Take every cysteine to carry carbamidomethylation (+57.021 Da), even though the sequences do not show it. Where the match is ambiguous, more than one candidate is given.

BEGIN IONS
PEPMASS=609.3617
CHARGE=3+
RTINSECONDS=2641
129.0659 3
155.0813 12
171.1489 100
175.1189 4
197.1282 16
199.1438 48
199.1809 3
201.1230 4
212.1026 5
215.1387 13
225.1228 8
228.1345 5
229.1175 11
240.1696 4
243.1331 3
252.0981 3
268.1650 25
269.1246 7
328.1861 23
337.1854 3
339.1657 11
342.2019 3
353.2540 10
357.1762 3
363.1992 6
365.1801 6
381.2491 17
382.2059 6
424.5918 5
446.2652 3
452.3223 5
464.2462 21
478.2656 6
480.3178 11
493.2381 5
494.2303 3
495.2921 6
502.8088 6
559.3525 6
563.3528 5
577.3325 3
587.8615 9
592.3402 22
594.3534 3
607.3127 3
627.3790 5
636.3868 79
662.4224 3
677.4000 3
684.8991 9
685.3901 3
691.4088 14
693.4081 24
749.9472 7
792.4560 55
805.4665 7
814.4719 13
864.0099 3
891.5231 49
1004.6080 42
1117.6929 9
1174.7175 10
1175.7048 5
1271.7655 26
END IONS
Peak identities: y1 = 175.12, y3 = 363.20, y4 = 464.25, y5 = 592.34, y6 = 691.41, y7 = 792.46, y8 = 891.52, y8²⁺ = 446.27, y9 = 1004.61, y9²⁺ = 502.81, y10 = 1117.69, y10²⁺ = 559.35, y11 = 1174.72, y11²⁺ = 587.86, y12 = 1271.77, y12²⁺ = 636.39, y13²⁺ = 693.41, y14²⁺ = 749.95, y15²⁺ = 814.47, y16²⁺ = 864.01, b2 = 199.14, b3 = 328.19, y12-H2O²⁺ = 627.38, y13-NH3²⁺ = 684.90, y15-H2O²⁺ = 805.47, a2 = 171.15, internal PG = 155.08, internal VT = 201.12, internal NP = 212.10, internal EI-CO = 215.14, internal EI-H2O = 225.12, internal IN = 228.13, internal VE = 229.12, internal EI = 243.13, internal PGL = 268.17, internal NPG = 269.12, internal EIN-H2O = 339.17, internal VEI = 342.20, internal EIN = 357.18, internal PGLL = 381.25, internal INPG = 382.21, internal PGLLV = 480.32
Match: VVEINPGLLVTVKTTSR [confident]
PTMs: none | Elemental formula: C81H144N22O25 | Bonds covered: 15 of 16 | Protein: Peroxisomal sarcosine oxidase (PIPOX, Q9P0Z9) | Residues: 175-191 | Organism: Homo sapiens | Neutral mass: 1825.063 Da | Order taken from the database: T15-S16

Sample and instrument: The sample was sourced from Homo sapiens. Digested with trypsin. Method used for fragmentation: HCD.